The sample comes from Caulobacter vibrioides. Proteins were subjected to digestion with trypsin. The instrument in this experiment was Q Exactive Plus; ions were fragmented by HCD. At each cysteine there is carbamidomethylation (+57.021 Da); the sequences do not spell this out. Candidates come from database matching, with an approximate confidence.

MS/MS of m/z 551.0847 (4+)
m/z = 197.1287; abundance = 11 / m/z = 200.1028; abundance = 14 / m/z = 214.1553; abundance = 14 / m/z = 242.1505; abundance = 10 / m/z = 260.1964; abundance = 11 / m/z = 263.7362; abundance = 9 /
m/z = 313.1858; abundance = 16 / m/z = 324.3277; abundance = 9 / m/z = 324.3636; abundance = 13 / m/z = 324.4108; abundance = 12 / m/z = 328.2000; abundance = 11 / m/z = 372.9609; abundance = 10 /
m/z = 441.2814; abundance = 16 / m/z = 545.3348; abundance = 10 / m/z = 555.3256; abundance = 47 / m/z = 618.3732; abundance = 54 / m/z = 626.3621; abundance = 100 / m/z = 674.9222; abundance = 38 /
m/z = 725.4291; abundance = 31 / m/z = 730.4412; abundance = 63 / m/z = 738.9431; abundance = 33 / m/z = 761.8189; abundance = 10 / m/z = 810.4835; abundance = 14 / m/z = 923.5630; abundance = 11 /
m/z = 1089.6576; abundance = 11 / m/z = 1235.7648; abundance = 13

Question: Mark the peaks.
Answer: b7 (626.3621) | y13-NH3 2+ (730.4412) | y11 2+ (618.3732) | b6 (555.3256) | y12 2+ (674.9222) | y13 2+ (738.9431) | b8 (725.4291) | b5 (441.2814) | int. QIA (313.1858) | int. QI-CO (214.1553) | y7 (810.4835) | int. AQ (200.1028) | y11 (1235.7648) | b4 (328.2000) | y2 (260.1964) | y8 (923.5630) | int. QI (242.1505)

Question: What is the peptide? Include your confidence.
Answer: KGAALNAVQIAQLLHDKGLLK
How sure: 99%

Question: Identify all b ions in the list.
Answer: b4, b5, b6, b7 and b8.

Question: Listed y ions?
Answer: y2, y7, y8, y11, y12 and y13.

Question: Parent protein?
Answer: Aspartate-semialdehyde dehydrogenase (asd, A0A0H3C356), residues 317 to 337.